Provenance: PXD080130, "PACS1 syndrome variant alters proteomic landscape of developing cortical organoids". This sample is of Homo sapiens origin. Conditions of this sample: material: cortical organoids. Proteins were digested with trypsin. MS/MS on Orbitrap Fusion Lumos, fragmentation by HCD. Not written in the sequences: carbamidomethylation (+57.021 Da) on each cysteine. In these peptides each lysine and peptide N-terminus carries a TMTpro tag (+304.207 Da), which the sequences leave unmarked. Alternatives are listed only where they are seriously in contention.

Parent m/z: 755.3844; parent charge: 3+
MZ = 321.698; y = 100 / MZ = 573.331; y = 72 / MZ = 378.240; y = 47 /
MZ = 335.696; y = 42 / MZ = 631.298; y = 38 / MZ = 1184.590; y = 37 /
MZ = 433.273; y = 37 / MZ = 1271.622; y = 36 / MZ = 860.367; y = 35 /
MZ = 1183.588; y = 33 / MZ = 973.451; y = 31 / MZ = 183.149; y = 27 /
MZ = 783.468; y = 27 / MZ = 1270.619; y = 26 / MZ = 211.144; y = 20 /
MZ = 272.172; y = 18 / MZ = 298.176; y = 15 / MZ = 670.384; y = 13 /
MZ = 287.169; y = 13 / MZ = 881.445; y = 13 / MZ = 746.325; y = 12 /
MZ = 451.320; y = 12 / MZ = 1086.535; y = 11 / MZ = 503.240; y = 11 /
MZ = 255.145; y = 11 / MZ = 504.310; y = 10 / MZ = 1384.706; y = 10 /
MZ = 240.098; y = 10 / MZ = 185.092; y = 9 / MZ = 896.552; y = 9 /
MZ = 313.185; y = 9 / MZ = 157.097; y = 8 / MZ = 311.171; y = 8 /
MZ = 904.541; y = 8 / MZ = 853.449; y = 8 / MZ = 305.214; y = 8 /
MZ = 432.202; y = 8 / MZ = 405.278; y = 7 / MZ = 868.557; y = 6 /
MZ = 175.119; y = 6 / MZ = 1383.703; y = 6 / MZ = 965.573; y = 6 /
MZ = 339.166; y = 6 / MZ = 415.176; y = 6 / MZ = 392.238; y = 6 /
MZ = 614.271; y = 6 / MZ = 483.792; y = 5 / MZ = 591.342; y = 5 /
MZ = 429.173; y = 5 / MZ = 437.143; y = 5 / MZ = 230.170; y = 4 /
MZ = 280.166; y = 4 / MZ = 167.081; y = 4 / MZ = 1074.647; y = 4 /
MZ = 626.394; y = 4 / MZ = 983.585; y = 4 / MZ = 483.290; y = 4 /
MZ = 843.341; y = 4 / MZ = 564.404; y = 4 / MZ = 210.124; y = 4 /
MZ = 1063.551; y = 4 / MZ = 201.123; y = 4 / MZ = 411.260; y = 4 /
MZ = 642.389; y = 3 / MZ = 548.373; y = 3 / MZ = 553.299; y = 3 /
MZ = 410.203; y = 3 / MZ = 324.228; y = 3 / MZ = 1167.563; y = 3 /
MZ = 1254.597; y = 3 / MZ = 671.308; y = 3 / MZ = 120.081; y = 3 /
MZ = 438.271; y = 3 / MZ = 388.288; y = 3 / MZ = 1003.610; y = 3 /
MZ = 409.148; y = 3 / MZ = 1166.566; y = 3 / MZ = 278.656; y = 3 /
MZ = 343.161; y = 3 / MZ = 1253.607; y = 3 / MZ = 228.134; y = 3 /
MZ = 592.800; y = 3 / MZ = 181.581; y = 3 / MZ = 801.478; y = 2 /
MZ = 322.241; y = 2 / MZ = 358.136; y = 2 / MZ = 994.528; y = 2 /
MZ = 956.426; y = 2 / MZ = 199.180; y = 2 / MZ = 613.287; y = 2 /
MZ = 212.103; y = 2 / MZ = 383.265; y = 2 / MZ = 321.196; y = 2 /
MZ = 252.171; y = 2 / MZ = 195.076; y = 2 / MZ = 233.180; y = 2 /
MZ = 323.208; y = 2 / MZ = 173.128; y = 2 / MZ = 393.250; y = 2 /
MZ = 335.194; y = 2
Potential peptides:
* QAS[Phospho]PLISPLLNDQACPR | 99%
Modifications: phosphorylation on S3
Theoretical neutral mass: 2263.1357 Da
Mass error: -1.9 ppm
Bonds covered: 15 of 16
Residues whose order the peaks leave open: P4-L5
Fragment matches:
175.119: y1 +R
272.172: y2 +P
432.202: y3 +C
503.240: y4 +A
631.298: y5 +Q
746.325: y6 +D
860.367: y7 +N
973.451: y8 +L
1086.535: y9 +L
1183.588: y10 +P
1270.619: y11 +S
1383.703: y12 +I
433.273: b1 +Q
504.310: b2 +A
671.308: b3 +S[Phospho]
881.445: b5 +PL
994.528: b6 +I
255.145: y2-NH3
415.176: y3-NH3
614.271: y5-NH3
843.341: y7-NH3
956.426: y8-NH3
1166.566: y10-NH3
573.331: b3-H3PO4
670.384: b4-H3PO4
783.468: b5-H3PO4
896.552: b6-H3PO4
983.585: b7-H3PO4
1063.551: b7-H2O
405.278: a1
853.449: a5
157.097: SP-CO internal
167.081: SP-H2O internal
173.128: IS-CO internal
183.149: PL-CO internal
185.092: SP internal
201.123: IS internal
211.144: PL internal
228.134: LN internal
280.166: ISP-H2O internal
298.176: ISP internal
324.228: PLI internal
343.161: LND internal
358.136: NDQ internal
411.260: PLIS internal
429.173: NDQA internal
438.271: PLLN internal
553.299: PLLND internal
305.214: tag ion
1167.563: y10-NH3 isotope
1184.590: y10 isotope
1271.622: y11 isotope
1384.706: y12 isotope